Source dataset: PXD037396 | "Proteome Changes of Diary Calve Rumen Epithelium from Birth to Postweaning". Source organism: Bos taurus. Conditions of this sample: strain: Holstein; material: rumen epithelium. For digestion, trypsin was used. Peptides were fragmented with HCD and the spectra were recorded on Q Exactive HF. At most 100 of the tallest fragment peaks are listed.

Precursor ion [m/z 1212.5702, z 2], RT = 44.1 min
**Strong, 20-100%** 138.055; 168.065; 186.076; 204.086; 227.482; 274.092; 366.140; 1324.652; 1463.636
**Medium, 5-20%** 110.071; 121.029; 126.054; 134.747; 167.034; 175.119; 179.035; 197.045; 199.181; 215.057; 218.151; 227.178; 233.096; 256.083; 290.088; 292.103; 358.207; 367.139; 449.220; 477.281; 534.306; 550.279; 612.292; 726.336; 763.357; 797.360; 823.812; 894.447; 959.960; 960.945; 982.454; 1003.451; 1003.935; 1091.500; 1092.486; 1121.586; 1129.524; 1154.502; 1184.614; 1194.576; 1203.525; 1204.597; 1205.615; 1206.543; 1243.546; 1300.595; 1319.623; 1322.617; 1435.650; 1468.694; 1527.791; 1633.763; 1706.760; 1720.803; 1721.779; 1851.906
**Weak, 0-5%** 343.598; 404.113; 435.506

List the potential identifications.
IIMTSSASGIYGNFGQANYC[+57.0215]AAK [99%]

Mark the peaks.
1463.636 y13; 1720.803 y16; 982.454 y9; 1633.763 y15; 1300.595 y12; 726.336 y6; 227.178 b2; 449.220 y4; 797.360 y7; 199.181 a2; 612.292 y5; 1129.524 y10; 1243.546 y11; 218.151 y2